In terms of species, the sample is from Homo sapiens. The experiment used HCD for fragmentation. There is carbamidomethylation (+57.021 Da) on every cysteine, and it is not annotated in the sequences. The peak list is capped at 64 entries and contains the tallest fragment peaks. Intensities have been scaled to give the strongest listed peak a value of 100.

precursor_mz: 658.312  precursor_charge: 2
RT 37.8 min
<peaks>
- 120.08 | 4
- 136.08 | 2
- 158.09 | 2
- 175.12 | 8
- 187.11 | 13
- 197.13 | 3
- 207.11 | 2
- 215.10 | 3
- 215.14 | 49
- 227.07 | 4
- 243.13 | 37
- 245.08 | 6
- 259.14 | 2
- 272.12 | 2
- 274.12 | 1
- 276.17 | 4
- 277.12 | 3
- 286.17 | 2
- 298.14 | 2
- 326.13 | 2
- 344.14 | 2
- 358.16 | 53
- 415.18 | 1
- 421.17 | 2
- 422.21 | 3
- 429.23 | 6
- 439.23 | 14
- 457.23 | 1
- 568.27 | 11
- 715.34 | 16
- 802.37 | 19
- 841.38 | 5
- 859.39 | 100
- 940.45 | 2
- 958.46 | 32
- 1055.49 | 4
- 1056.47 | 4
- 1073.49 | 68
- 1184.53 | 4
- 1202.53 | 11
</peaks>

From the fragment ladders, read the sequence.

The precursor, m/z 658.312 with charge state 2+, has neutral mass 1314.609 Da.

y ladder, starting at 19.018 for water plus a proton, read from the C-terminus:
y1 175.12: +156.10 = R
y2 276.17: +101.05 = T
y3 439.23: +163.06 = Y
y4 568.27: +129.04 = E
y5 715.34: +147.07 = F
y6 802.37: +87.03 = S
y7 859.39: +57.02 = G
y8 958.46: +99.07 = V
y9 1073.49: +115.03 = D
y10 1202.53: +129.04 = E
Remaining mass between the last y ion and MH+: 113.09 = L/I

Reading the b ions from the N-terminus, with a proton (1.007) as the start:
b2 243.13: +242.12 = a gap (could be E + L/I, or K + N, in either order)
b3 358.16: +115.03 = D
b4 457.23: +99.07 = V

LEDVGSFEYTR, calculated mass 1314.609 Da, is the peptide that was matched. Note that the steps do not separate L from I.

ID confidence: 0.99
Peak labels:
859.39  y7+
1073.49  y9+
358.16  b3+
215.14  a2+
243.13  b2+
958.46  y8+
802.37  y6+
715.34  y5+
439.23  y3+
187.11  internal DV-CO
1202.53  y10+
568.27  y4+
175.12  y1+
429.23  a4+
245.08  internal ED
841.38  y7-H2O+
276.17  y2+
120.08  imm. F
1184.53  y10-H2O+
1055.49  y9-H2O+
1056.47  y9-NH3+
227.07  internal ED-H2O
215.10  internal DV
422.21  y3-NH3+
277.12  internal FE
259.14  y2-NH3+
326.13  internal EDV-H2O
272.12  internal DVG
158.09  y1-NH3+
940.45  y8-H2O+
344.14  internal EDV
421.17  internal GSFE
136.08  imm. Y
457.23  b4+